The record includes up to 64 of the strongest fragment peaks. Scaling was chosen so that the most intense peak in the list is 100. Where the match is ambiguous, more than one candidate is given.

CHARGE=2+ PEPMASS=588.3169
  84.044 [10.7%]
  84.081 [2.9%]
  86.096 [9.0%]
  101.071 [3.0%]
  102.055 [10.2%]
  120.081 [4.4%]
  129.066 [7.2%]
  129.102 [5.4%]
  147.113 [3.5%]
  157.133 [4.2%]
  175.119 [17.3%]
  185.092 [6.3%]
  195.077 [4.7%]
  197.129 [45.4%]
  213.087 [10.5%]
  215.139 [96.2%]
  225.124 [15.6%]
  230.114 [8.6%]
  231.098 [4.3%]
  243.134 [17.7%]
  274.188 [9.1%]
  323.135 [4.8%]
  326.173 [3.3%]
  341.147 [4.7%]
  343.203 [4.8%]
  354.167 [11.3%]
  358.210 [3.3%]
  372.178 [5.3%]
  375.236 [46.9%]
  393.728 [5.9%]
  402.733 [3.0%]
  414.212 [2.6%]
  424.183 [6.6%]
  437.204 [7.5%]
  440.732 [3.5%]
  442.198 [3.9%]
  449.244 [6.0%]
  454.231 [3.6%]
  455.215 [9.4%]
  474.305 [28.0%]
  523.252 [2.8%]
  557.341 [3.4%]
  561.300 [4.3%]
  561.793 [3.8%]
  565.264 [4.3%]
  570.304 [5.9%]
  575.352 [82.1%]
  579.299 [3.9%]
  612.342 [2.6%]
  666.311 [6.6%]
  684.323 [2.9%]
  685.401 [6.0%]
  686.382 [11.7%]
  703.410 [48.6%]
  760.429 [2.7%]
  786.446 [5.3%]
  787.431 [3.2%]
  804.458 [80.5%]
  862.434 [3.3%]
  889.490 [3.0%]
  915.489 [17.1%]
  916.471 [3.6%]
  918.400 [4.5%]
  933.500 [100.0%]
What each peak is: 84.044 -> Imm-E-H2O, 86.096 -> Imm-L/I, 101.071 -> Imm-Q, 102.055 -> a1, 175.119 -> y1, 213.087 -> int(ET-H2O), 215.139 -> a2, 225.124 -> b2-H2O, 230.114 -> int(TQ), 231.098 -> int(ET), 243.134 -> b2, 274.188 -> y2, 343.203 -> y6-H2O++, 354.167 -> b3-H2O, 358.210 -> y3-NH3, 372.178 -> b3, 375.236 -> y3, 393.728 -> y7-H2O++, 402.733 -> y7++, 455.215 -> b4-H2O, 474.305 -> y4, 557.341 -> y5-H2O, 575.352 -> y5, 684.323 -> b6-H2O, 685.401 -> y6-H2O, 686.382 -> y6-NH3, 703.410 -> y6, 786.446 -> y7-H2O, 787.431 -> y7-NH3, 804.458 -> y7, 915.489 -> y8-H2O, 916.471 -> y8-NH3, 933.500 -> y8
Proposed peptide: EIETQTVTVR
Confidence in the match: 0.99
PTMs: none
Precursor mass error: -0.1 ppm
Intensity explained: 80%
Bonds covered: 8 of 9
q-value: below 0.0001
Source protein: threonine--tRNA ligase (KIW84_053043, A0A9D5AG57)
Protein positions: 616-625
Precursor neutral mass: 1174.619 Da

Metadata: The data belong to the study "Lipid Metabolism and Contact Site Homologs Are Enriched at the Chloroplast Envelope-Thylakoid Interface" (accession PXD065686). The sample was obtained from Lathyrus oleraceus. Experimental condition: material: chloroplast membrane fraction; extract: sucrose gradient membrane fraction, in-gel tryptic digest. The proteins underwent trypsin digestion. What were the spectra measured on? Orbitrap Eclipse.